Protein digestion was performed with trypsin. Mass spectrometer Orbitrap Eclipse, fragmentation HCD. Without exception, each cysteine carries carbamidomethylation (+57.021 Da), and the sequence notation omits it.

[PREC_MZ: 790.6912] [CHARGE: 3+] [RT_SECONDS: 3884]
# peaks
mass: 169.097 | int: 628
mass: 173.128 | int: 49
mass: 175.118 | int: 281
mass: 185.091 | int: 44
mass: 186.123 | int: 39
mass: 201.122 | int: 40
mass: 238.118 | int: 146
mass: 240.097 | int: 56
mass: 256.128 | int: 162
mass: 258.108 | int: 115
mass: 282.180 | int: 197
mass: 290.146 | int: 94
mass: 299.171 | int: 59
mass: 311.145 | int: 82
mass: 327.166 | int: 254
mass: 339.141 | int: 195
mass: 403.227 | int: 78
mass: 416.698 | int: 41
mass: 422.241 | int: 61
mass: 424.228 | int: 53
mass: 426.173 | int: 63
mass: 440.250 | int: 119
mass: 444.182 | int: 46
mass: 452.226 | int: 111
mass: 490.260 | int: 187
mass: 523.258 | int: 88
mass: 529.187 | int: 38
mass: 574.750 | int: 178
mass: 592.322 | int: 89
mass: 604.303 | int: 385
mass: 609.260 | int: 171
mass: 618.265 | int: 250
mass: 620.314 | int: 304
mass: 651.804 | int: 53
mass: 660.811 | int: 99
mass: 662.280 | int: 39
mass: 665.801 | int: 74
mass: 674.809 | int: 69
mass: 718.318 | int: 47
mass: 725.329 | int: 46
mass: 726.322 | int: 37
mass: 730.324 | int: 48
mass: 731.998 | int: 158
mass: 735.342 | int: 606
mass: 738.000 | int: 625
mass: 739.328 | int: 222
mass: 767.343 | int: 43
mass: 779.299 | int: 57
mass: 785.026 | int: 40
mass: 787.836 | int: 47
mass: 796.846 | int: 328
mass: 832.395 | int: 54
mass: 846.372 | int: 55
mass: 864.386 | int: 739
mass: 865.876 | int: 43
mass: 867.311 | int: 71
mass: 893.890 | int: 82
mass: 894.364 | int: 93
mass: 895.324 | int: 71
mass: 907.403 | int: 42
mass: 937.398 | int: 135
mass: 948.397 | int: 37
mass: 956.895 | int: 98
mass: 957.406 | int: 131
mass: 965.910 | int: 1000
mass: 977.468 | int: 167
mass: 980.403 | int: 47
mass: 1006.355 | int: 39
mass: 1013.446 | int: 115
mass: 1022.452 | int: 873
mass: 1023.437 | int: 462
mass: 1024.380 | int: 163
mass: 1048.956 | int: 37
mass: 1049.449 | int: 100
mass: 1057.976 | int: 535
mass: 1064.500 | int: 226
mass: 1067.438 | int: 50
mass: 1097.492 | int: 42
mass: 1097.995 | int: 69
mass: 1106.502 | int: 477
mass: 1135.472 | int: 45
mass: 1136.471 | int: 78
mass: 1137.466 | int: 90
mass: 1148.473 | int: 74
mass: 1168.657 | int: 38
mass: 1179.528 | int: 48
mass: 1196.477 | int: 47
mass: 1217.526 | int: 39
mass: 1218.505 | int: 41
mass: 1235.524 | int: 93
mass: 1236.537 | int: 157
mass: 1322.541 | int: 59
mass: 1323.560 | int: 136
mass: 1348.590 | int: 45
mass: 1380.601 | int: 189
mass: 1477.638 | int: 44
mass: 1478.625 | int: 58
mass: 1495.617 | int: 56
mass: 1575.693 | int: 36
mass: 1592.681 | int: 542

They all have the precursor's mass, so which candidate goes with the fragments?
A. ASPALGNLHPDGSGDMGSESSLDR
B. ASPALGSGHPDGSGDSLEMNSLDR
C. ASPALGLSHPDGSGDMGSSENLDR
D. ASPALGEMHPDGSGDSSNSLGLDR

ASPALGSGHPDGSGDSLEMNSLDR, listed as B.

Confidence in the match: 0.99
Annotated peaks: internal PA 169.097, internal SL-28 173.128, y1 175.118, internal SP 185.091, internal SL 201.122, b3-18 238.118, b3 256.128, internal PAL 282.180, y2 290.146, a4 299.171, b4 327.166, internal GSGH 339.141, y3 403.227, b5-18 422.241, b5 440.250, y4 490.260, internal PDGSGD 529.187, y5 604.303, y6-17 718.318, y6 735.342, y22(3+) 738.000, y15-18(2+) 787.836, y15(2+) 796.846, y7-18 846.372, y7 864.386, y17(2+) 893.890, y18(2+) 937.398, y19-17(2+) 957.406, y19(2+) 965.910, y8 977.468, y20-18(2+) 1013.446, y20(2+) 1022.452, y21-18(2+) 1048.956, y21-17(2+) 1049.449, y21(2+) 1057.976, y9 1064.500, y22-18(2+) 1097.492, y22-18(2+)+i 1097.995, y22(2+) 1106.502, y10 1179.528, y11 1236.537, y13 1380.601, y14 1495.617, y15 1592.681